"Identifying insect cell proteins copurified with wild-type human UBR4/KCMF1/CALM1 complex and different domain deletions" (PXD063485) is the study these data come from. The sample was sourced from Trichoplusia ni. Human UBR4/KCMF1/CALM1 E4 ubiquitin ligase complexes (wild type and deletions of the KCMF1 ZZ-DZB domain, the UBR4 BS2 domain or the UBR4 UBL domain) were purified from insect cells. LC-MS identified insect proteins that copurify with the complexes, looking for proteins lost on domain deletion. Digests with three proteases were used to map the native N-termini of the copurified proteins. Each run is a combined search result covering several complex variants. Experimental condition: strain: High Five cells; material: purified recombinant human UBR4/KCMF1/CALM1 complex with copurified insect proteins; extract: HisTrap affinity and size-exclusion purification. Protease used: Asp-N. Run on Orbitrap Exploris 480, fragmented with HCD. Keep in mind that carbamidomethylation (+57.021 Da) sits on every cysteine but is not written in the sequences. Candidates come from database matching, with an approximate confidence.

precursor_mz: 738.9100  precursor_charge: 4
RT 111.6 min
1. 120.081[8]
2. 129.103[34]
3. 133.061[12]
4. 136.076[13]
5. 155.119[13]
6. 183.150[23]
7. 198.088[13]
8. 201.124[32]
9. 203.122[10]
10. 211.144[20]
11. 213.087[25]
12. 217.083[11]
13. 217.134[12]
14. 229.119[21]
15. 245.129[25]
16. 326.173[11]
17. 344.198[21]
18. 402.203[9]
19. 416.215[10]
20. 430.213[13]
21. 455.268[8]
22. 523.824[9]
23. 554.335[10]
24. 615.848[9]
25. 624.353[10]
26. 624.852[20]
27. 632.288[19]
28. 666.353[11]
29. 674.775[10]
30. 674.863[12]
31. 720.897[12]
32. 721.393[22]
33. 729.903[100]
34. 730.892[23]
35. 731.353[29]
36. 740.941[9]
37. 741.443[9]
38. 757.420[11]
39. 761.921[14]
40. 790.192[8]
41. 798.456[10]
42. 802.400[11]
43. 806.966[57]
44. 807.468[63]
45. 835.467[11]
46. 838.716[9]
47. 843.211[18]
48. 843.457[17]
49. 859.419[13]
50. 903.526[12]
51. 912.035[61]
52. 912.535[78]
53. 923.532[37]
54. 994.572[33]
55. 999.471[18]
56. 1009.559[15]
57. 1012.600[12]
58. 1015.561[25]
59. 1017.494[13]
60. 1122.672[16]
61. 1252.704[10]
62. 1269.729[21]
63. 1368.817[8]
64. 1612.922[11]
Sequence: SEKSEAVAGASLPLPFVFKAPIRPDLVN
Reliability: firm, 99%
Competing matches: none
Neutral mass: 2951.611 Da
Assignments: [(133.061, "y1"), (923.532, "y8"), (994.572, "y9"), (1122.672, "y10"), (1269.729, "y11"), (1368.817, "y12"), (1612.922, "y14"), (806.966, "y14^2"), (912.035, "y16^2"), (217.083, "b2"), (632.288, "b6"), (731.353, "b7"), (802.400, "b8"), (859.419, "b9"), (430.213, "b9^2"), (1017.494, "b11"), (1015.561, "b20^2"), (1252.704, "y11-NH3"), (798.456, "y14-NH3^2"), (903.526, "y16-NH3^2"), (999.471, "b11-H2O"), (326.173, "internal PDL"), (344.198, "internal PFV"), (416.215, "internal KSEA"), (455.268, "internal PLPF"), (554.335, "internal PLPFV"), (120.081, "imm. F"), (807.468, "y14^2 M+1"), (912.535, "y16^2 M+1")]